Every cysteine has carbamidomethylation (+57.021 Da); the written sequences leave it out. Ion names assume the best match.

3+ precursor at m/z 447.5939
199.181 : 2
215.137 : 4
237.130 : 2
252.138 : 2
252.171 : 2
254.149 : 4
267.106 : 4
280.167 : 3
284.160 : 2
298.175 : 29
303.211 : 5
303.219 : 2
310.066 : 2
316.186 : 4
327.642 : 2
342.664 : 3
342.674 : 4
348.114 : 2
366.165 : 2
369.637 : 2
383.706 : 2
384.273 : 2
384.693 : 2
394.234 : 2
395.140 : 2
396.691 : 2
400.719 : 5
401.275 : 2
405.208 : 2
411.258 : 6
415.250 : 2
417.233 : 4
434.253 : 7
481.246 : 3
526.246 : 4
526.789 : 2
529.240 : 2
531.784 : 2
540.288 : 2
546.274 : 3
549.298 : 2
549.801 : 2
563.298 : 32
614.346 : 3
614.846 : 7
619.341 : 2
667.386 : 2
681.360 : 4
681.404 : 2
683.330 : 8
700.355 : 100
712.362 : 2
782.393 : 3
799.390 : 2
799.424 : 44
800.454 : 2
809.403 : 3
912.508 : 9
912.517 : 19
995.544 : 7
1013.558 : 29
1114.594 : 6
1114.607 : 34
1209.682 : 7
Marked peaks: 199.181 is a2 | 215.137 is int(LT) | 298.175 is int(LTT-H2O) | 303.211 is y2 | 316.186 is int(LTT) | 411.258 is b4-H2O | 417.233 is y3-NH3 | 434.253 is y3 | 526.246 is int(HEMK) | 546.274 is y4-NH3 | 549.298 is y9-NH3^2 | 549.801 is y9-NH3^2+i | 563.298 is y4 | 614.346 is y10^2 | 683.330 is y5-NH3 | 700.355 is y5 | 782.393 is y6-NH3 | 799.424 is y6 | 912.508 is y7 | 995.544 is y8-H2O | 1013.558 is y8 | 1114.607 is y9 | 1209.682 is y10-H2O
Top candidate: ILTTLVHEMKR (confidence 99%)
Calculated monoisotopic mass: 1339.7646 Da | Mass error: -3.5 ppm | Intensity explained: 74% | Bonds covered: 9 of 10 | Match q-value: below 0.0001 | Protein match: Acetyl-CoA acetyltransferase (CCNA_00544, A0A0H3C5Q0) | Residues: 356-366 | Species: Caulobacter vibrioides | Observed mass: 1339.760 Da

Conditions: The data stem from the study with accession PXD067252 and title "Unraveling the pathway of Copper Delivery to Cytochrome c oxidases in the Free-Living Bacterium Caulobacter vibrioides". Species of origin: Caulobacter vibrioides NA1000. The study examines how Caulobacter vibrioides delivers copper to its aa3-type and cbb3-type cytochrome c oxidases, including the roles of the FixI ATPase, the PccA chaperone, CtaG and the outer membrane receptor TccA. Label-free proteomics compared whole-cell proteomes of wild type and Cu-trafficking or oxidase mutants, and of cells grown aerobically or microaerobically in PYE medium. Sample conditions: strain: NA1000; material: whole cells. Protease for the digest: trypsin. The mass spectrometer used for acquisition was timsTOF Pro.